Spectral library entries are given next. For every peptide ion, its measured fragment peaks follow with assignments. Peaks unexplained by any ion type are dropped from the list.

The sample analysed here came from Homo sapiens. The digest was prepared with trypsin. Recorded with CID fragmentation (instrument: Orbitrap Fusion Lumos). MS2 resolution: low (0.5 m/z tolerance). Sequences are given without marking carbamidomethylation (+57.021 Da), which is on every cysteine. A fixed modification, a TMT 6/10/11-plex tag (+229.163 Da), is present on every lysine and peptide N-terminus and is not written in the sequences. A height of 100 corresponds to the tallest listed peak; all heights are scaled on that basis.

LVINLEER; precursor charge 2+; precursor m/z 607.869
```text
175.04; 5.0% "y1"
286.11; 3.3% "y2-H2O"
287.13; 5.1% "y2-NH3"
304.14; 53.3% "y2"
315.27; 6.6% "a1"
343.28; 16.2% "b1"
414.32; 3.1% "a2"
433.22; 3.5% "y3"
442.31; 19.8% "b2"
546.32; 2.5% "y4"
555.41; 13.8% "b3"
599.06; 28.1% "precursor-H2O++"
643.40; 4.7% "y5-NH3"
660.29; 7.5% "y5"
669.44; 20.7% "b4"
754.51; 2.3% "a5"
773.42; 19.3% "y6"
782.58; 20.2% "b5"
872.48; 31.5% "y7"
873.41; 2.2% "y7 M+1"
883.57; 7.5% "a6"
894.60; 2.8% "b6-NH3"
911.58; 100.0% "b6"
912.40; 4.1% "b6 M+1"
1040.65; 26.7% "b7"
1041.73; 2.3% "b7 M+1"
```
Certainty: high

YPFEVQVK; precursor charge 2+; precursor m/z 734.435
```text
365.24; 46.4% "a1"
376.29; 67.1% "y1"
377.25; 21.6% "y1 M+1"
393.22; 100.0% "b1"
394.23; 30.1% "b1 M+1"
472.34; 17.6% "b2-H2O"
475.34; 19.6% "y2"
586.34; 16.9% "y3-NH3"
603.34; 31.5% "y3"
702.65; 70.2% "y4"
766.32; 20.1% "b4"
831.48; 26.3% "y5"
832.49; 14.5% "y5 M+1"
837.54; 20.2% "a5"
1075.60; 84.6% "y7"
```
Certainty: high

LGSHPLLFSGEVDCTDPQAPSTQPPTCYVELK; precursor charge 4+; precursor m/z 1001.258
```text
376.32; 8.1% "y1"
489.37; 5.6% "y2"
618.50; 10.7% "y3"
668.35; 34.4% "y9++"
717.47; 4.4% "y4"
875.11; 29.6% "y13++"
880.61; 4.5% "y5"
910.67; 11.7% "y14++"
922.40; 10.5% "b15++"
979.69; 36.6% "b16++"
1023.26; 5.6% "y16++"
1040.57; 3.6% "y6"
1092.32; 25.0% "b18++"
1127.85; 100.0% "b19++"
1219.86; 4.9% "b21++"
1334.47; 86.9% "b23++"
1335.40; 89.8% "y9"
```
Certainty: high

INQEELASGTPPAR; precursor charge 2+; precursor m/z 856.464
```text
315.26; 12.7% "a1"
343.20; 17.2% "y3 or b1"
423.26; 25.4% "y4-NH3"
440.24; 39.5% "y4"
457.31; 14.1% "b2"
557.45; 31.1% "a3"
585.29; 16.4% "b3"
598.35; 11.3% "y6"
685.38; 28.7% "y7"
714.38; 33.8% "b4"
756.42; 27.1% "y8"
815.43; 15.7% "a5"
843.47; 36.5% "b5"
847.68; 100.0% "precursor-H2O++"
869.52; 31.9% "y9"
939.50; 29.2% "b6-NH3"
956.53; 28.7% "b6"
998.55; 37.2% "y10"
1027.56; 42.7% "b7"
1114.61; 17.8% "b8"
1127.60; 28.8% "y11"
1171.63; 12.5% "b9"
1244.63; 11.8% "a10"
1254.66; 19.3% "b10-H2O"
1255.64; 24.0% "y12"
1272.70; 73.6% "b10"
1352.61; 10.6% "y13-NH3 or b11-NH3"
1369.64; 89.4% "y13"
1537.77; 11.8% "b13"
```
Certainty: high